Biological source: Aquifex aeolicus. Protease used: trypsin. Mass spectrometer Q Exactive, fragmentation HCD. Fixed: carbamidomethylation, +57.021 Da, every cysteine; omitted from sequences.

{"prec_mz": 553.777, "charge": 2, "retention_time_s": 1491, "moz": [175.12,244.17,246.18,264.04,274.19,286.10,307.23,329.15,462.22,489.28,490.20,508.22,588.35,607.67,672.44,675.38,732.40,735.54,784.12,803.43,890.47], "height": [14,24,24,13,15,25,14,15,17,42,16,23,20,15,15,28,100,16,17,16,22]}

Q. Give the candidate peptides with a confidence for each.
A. ESSAGSVSQVR
Match probability: 0.99
Lower-ranked matches: none

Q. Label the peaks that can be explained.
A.
175.12	y1
274.19	y2
489.28	y4
588.35	y5
675.38	y6
732.40	y7
803.43	y8
890.47	y9
286.10	b3-H2O